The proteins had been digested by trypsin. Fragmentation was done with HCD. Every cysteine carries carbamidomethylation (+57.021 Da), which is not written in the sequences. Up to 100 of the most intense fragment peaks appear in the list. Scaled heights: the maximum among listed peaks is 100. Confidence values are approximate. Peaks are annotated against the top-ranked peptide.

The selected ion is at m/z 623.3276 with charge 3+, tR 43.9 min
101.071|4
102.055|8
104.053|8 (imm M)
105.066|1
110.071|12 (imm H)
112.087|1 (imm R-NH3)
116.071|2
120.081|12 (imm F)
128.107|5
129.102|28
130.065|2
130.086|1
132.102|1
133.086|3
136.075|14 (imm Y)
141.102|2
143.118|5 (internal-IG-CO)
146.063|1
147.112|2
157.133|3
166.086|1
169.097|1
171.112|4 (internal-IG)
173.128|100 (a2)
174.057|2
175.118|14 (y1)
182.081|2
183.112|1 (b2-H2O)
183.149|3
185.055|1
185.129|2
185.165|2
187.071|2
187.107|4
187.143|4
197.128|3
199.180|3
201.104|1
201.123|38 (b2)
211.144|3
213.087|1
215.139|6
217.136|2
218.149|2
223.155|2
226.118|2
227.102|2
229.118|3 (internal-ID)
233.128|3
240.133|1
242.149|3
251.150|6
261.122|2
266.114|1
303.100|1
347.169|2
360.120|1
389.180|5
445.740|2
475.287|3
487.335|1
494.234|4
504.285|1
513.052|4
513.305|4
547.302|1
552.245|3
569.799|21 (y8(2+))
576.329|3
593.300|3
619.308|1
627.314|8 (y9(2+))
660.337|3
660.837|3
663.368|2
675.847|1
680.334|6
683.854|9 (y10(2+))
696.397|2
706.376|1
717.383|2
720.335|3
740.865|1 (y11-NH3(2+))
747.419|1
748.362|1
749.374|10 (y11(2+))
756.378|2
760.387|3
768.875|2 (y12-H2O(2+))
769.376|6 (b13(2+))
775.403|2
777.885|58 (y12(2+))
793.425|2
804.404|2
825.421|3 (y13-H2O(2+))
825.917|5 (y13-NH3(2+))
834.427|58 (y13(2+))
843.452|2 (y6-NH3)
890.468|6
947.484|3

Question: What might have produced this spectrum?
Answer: SIIGMIDMFHKYTRR, very strong, 99%

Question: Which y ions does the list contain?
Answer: y1, y8, y9, y10, y11, y12 and y13.

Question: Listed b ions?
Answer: b2 and b13.

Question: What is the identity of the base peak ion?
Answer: The m/z 173.128 peak is a2, meaning the first 2 residues (SI), charge 1+, minus CO.

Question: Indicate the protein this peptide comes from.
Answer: Protein S100-A7 (S100A7, P31151), residues 9 to 23.